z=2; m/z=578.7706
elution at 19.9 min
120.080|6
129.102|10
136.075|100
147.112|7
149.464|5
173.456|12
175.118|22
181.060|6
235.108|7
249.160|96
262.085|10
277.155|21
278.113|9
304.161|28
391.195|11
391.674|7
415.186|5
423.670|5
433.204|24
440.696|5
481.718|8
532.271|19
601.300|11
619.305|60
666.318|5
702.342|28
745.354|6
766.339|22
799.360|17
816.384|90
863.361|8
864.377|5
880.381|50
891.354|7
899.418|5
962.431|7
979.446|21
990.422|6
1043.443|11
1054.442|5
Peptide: LYNM[+15.9949]SVEER
Probability: 99%
Theoretical neutral mass: 1155.5230 Da
Precursor mass error: +3.1 ppm
Share of listed intensity explained: 82%
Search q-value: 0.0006
Protein's organism: Fusobacterium nucleatum
What each peak is: 175.12 y1, 304.16 y2, 433.20 y3, 532.27 y4, 619.31 y5, 766.34 y6, 880.38 y7, 440.70 y7^2+, 1043.44 y8, 277.16 b2, 391.20 b3, 601.30 y5-H2O, 702.34 y6-CH4SO, 816.38 y7-CH4SO, 863.36 y7-NH3, 979.45 y8-CH4SO, 249.16 a2, 262.09 int NM[+15.9949], 278.11 int YN, 136.08 Y immonium

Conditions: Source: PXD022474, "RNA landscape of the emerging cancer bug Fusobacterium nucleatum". The sample was prepared from Fusobacterium nucleatum subsp. nucleatum ATCC 23726. Proteolysis: trypsin. The fragmentation method was HCD, and the measurements were made on Orbitrap Fusion.